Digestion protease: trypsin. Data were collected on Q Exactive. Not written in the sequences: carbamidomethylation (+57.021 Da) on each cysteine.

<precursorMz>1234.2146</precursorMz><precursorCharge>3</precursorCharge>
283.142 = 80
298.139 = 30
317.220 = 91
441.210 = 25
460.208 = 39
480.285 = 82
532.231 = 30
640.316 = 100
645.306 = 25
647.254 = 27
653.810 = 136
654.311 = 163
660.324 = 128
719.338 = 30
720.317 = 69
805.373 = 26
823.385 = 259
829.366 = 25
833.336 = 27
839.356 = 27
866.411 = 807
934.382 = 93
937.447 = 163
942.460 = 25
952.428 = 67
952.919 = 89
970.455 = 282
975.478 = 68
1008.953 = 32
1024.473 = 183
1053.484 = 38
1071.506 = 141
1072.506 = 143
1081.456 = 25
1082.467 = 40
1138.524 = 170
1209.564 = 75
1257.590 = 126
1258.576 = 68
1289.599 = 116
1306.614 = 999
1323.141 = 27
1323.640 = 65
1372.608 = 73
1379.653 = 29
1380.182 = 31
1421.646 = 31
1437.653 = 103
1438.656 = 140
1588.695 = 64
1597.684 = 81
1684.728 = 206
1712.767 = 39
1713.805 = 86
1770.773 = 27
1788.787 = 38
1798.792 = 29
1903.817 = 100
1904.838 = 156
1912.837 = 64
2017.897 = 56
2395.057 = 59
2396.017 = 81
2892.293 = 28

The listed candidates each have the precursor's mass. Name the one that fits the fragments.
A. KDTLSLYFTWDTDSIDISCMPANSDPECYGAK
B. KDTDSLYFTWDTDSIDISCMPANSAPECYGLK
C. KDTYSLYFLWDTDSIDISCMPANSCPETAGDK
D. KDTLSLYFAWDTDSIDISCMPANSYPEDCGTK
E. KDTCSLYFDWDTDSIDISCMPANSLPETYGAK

Option B: KDTDSLYFTWDTDSIDISCMPANSAPECYGLK.

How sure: 0.99
Peaks accounted for: 283.14: int PAN, 298.14: int APE, 317.22: y3, 441.21: int PANSA, 460.21: b4, 480.29: y4, 640.32: y5, 645.31: y12-NH3 2+, 653.81: y12 2+, 654.31: y12 2+ M+1, 660.32: b6, 719.34: y13 2+, 805.37: b7-H2O, 823.39: b7, 829.37: b14-H2O 2+, 866.41: y7, 937.45: y8, 942.46: a8, 952.43: b16 2+, 970.46: b8, 1008.95: b17 2+, 1024.47: y9, 1053.48: b9-H2O, 1071.51: b9, 1072.51: b9 M+1, 1138.52: y10, 1209.56: y11, 1257.59: b10, 1289.60: y12-NH3, 1306.61: y12, 1372.61: b11, 1437.65: y13, 1438.66: y13 M+1, 1588.70: b13, 1597.68: y14, 1684.73: y15, 1770.77: b15-H2O, 1788.79: b15, 1903.82: b16, 1912.84: y17